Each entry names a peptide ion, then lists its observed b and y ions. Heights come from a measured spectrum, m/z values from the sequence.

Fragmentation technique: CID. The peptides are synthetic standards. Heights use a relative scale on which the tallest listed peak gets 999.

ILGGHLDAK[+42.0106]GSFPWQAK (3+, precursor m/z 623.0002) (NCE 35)
218.150 40 y2
227.175 130 b2
284.197 50 b3
315.174 230 y5++
341.218 20 b4
346.208 40 y3
388.708 110 y6++
432.224 90 y7++
460.735 90 y8++
474.269 360 b9++
478.277 10 b5
502.780 160 b10++
532.288 150 y4
545.788 90 y9++
546.296 270 b11++
581.306 70 y10++
591.361 60 b6
629.341 769 y5
668.356 30 b13++
706.388 50 b7
761.396 60 b14++
763.891 50 y13++
776.409 290 y6
777.425 150 b8
792.402 30 y14++
820.913 999 y15++
825.425 130 b15++
860.944 100 b16++
863.441 140 y7
877.455 160 y16++
920.462 380 y8
947.531 140 b9
1004.552 60 b10
1091.584 60 b11
1238.653 70 b12

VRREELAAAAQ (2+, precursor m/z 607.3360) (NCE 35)
218.114 50 y2
256.177 30 b2
289.151 10 y3
335.685 80 b5++
360.188 20 y4
392.227 30 b6++
412.278 200 b3
427.746 170 b7++
431.225 30 y5
463.264 240 b8++
498.783 709 b9++
534.301 999 b10++
541.320 60 b4
544.309 230 y6
557.802 40 y10++
670.363 50 b5
673.352 20 y7
783.447 30 b6
802.394 10 y8
854.484 20 b7
925.521 20 b8
958.495 60 y9
996.559 20 b9
1067.596 90 b10

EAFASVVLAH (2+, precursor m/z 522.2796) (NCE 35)
156.077 90 y1
201.087 70 b2
227.114 150 y2
340.198 719 y3
348.155 70 b3
348.706 20 y7++
419.193 80 b4
422.240 170 y8++
439.266 999 y4
457.758 60 y9++
506.225 60 b5
538.335 539 y5
605.293 60 b6
625.367 929 y6
696.404 370 y7
704.361 50 b7
817.445 30 b8
843.472 210 y8
888.483 20 b9